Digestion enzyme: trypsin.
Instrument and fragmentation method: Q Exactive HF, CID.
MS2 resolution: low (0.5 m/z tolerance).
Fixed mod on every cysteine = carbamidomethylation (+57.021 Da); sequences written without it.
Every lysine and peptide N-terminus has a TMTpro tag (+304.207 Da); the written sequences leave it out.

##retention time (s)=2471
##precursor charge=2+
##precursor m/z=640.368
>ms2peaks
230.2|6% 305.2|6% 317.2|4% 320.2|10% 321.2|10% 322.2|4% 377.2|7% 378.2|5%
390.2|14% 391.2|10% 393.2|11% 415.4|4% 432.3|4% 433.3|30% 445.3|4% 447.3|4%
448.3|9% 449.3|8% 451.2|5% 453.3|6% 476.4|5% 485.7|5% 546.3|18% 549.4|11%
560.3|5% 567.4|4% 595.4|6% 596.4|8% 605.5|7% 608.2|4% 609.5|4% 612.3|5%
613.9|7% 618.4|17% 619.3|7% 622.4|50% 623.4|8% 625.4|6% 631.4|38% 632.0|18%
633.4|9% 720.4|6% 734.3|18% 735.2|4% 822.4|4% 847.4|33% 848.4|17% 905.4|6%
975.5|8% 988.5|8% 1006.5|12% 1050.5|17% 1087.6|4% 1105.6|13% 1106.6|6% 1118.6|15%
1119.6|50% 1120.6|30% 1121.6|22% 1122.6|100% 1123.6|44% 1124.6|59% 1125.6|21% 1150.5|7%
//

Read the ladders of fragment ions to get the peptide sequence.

Precursor at m/z 640.368 and 2+, hence neutral mass 1278.721 Da.

From the C-terminus, the y series, with water plus one proton (19.018) as its origin:
y(n) 432.3: +413.3 = a stretch of undetermined residues
y(n) 560.3: +128.0 = Q
y(n) 734.3: +174.0 = a gap consistent with S + S
y(n) 847.4: +113.1 = L/I
Difference between MH+ and the last y ion: 432.3 = Q with the terminal +304.21

b series, reading in from the N-terminus, initial value a proton (1.007):
b1 433.3: +432.3 = Q with the terminal +304.21
b2 546.3: +113.0 = L/I
b3 633.4: +87.1 = S
b4 720.4: +87.0 = S
b6 905.4: +185.0 = a gap (could be A + N, or G + Q, in either order)
b7 1006.5: +101.1 = T
b8 1105.6: +99.1 = V
What remains between the final b ion and the whole peptide (MH+, less water)? 156.1 = R

Given the precursor mass, the b ion at 905.4 and the y ion at 432.3 break bonds that are 57.0 apart: G

It matches QLSSQGTVR, which is 1278.722 Da by calculation. Caveat: nothing in these steps tells L from I.

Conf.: 99%
What each peak is:
| m/z | ion |
|---|---|
| 432.3 | y4 |
| 560.3 | y5 |
| 734.3 | y7 |
| 847.4 | y8 |
| 433.3 | b1 |
| 546.3 | b2 |
| 633.4 | b3 |
| 720.4 | b4 |
| 905.4 | b6 |
| 1006.5 | b7 |
| 1105.6 | b8 |
| 988.5 | b7-H2O |
| 1087.6 | b8-H2O |
| 605.5 | a3 |
| 631.4 | precursor-H2O++ |
| 735.2 | y7 13C |
| 1106.6 | b8 13C |